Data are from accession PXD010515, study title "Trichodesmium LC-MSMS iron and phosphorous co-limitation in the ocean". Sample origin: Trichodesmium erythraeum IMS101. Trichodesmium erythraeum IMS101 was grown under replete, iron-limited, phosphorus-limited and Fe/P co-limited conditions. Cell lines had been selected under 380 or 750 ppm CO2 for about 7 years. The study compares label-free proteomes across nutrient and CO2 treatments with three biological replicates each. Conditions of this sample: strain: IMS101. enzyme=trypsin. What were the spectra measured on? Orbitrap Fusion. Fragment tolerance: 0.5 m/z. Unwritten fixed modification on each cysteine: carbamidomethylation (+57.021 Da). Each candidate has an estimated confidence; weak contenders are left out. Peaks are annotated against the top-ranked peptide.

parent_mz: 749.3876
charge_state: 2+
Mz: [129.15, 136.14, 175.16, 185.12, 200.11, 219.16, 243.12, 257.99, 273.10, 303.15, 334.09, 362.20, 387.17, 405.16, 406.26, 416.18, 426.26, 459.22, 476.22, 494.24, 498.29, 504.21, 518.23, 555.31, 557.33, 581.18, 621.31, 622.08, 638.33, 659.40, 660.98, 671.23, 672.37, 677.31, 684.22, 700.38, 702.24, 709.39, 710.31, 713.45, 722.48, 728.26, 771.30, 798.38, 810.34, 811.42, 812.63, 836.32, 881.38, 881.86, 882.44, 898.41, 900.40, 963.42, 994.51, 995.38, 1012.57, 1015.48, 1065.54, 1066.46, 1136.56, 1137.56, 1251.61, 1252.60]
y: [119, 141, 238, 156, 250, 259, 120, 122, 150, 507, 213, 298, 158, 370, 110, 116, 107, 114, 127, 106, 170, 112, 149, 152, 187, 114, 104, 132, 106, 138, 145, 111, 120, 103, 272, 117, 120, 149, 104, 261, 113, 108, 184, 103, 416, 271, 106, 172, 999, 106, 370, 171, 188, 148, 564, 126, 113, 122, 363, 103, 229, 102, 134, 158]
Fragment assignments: y(1) +R at 175.16 | y(2) +K at 303.15 | y(5) +YGD at 638.33 | y(6) +A at 709.39 | y(7) +T at 810.34 | y(8) +A at 881.38 | y(9) +I at 994.51 | y(10) +A at 1065.54 | y(11) +A at 1136.56 | y(12) +D at 1251.61 | b(3) +VFD at 362.20 | b(5) +AA at 504.21 | y(5)-NH3 at 621.31 | b(8)-H2O at 771.30 | a(2) at 219.16 | a(3) at 334.09 | a(4) at 405.16 | a(5) at 476.22 | immonium Y at 136.14 | y(7) isotope at 811.42 | y(9) isotope at 995.38 | y(10) isotope at 1066.46 | y(11) isotope at 1137.56
Proposed peptides:
#1 VFDAAIATAYGDKR, 0.99
Chemical formula: C67H104N18O21; Precursor error: -1.1 ppm; Bonds covered: 10 of 13; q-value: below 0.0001; Taxon: Trichodesmium erythraeum; Observed mass: 1496.761 Da